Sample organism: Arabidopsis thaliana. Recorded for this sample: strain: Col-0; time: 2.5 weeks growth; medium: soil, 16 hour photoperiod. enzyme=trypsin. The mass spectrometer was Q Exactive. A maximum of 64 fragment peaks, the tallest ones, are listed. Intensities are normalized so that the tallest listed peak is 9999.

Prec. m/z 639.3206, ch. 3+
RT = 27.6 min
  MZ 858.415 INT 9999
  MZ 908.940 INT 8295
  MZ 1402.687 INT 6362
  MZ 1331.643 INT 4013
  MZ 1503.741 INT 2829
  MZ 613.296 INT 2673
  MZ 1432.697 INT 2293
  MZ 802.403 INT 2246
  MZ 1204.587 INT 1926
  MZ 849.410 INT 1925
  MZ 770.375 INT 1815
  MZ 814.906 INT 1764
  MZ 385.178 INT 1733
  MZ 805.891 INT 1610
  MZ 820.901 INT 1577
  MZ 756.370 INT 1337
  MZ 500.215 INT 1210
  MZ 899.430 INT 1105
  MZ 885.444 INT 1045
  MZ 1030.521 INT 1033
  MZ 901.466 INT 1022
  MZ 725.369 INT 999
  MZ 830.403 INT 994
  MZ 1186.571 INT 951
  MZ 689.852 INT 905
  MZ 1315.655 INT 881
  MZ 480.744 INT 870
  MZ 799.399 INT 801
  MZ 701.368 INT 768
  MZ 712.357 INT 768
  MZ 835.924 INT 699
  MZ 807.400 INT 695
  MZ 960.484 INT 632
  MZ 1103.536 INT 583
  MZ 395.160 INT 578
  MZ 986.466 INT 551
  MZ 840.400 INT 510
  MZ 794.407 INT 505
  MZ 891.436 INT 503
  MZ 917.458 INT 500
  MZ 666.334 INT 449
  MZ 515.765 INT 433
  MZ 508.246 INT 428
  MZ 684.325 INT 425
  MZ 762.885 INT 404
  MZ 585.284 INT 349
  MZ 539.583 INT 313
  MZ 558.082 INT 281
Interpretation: VTSSQRLEESSVLDAHAS
Conf.: very strong, 99%
Formula: C78H130N24O32
Precursor mass error: +6.1 ppm
Specificity: one end was not made by the enzyme
Order taken from the database: S4-E8, A15-S18
Annotation:
mz,ion
385.178,y4
500.215,y5
508.246,y10++
515.765,b9++
613.296,y6
712.357,y7
799.399,y8
805.891,y15-H2O++
814.906,y15++
849.410,y16-H2O++
858.415,y16++
901.466,b8
908.940,y17++
1030.521,b9
1186.571,b11-H2O
1204.587,b11